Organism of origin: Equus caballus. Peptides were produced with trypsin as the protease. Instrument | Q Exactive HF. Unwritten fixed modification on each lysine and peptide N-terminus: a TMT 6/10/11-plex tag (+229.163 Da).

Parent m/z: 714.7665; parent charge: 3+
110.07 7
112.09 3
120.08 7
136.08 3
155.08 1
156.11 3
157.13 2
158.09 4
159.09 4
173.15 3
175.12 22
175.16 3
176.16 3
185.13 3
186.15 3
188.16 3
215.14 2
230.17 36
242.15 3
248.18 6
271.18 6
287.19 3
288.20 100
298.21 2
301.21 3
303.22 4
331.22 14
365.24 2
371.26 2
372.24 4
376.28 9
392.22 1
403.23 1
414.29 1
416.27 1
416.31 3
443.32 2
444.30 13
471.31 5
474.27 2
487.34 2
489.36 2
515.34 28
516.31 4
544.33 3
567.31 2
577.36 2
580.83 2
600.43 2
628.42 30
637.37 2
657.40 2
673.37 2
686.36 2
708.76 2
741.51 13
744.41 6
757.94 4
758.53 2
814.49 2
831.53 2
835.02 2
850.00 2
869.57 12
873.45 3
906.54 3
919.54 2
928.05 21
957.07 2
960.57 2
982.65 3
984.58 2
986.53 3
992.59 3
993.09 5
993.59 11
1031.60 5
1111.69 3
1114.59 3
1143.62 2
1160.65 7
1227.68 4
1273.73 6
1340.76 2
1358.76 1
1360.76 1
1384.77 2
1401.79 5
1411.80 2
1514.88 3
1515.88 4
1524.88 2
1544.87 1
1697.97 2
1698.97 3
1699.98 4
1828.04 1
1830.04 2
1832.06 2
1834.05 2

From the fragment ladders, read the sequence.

The precursor sits at m/z 714.7665 with charge 3+, so the neutral mass is 2141.278 Da.

The y ions, taken from the C-terminus, build up from water plus a proton (19.018):
y1 175.12: +156.10 = R
y2 288.20: +113.08 = L/I
y3 403.23: +115.03 = D
y4 474.27: +71.04 = A
y5 831.53: +357.26 = K(+229.16)
y6 960.57: +129.04 = E
y7 1031.60: +71.03 = A
y8 1160.65: +129.05 = E
y9 1273.73: +113.08 = L/I
y10 1401.79: +128.06 = Q
y11 1514.88: +113.09 = L/I
From the final y ion to the whole peptide (MH+): 627.40 = an open gap

b ions, from the N-terminus, starting at a proton (1.007):
b1 331.22: +330.21 = T with the terminal +229.16
b2 444.30: +113.08 = L/I
b3 515.34: +71.04 = A
b4 628.42: +113.08 = L/I
b5 741.51: +113.09 = L/I
b6 869.57: +128.06 = Q
b7 982.65: +113.08 = L/I
b8 1111.69: +129.04 = E

The peptide assignment is TLAILQIEAEKADLR, for which the calculated mass is 2141.283 Da. The ladders do not distinguish L from I.

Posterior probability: 0.99
Peak annotations: y1 (175.12), y2 (288.20), y3 (403.23), y4 (474.27), y5 (831.53), y5 2+ (416.27), y6 (960.57), y7 (1031.60), y7 2+ (516.31), y8 (1160.65), y8 2+ (580.83), y9 (1273.73), y9 2+ (637.37), y10 (1401.79), y11 (1514.88), y11 2+ (757.94), y12 2+ (814.49), y13 2+ (850.00), y14 2+ (906.54), b1 (331.22), b2 (444.30), b3 (515.34), b4 (628.42), b5 (741.51), b6 (869.57), b7 (982.65), b8 (1111.69), b11 2+ (835.02), b13 2+ (928.05), b14 2+ (984.58), y1-NH3 (158.09), y2-NH3 (271.18), y8-NH3 (1143.62), y10-NH3 (1384.77), b13-NH3 2+ (919.54), a1 (303.22), a2 (416.31), a3 (487.34), a4 (600.43), parent-H2O 3+ (708.76), internal LA-CO (157.13), internal LA (185.13), internal LQ (242.15), internal LAI (298.21), internal KAD (544.33), internal KADL (657.40), internal EKAD (673.37), immonium R-NH3 (112.09), tag ion (230.17), y11 isotope (1515.88)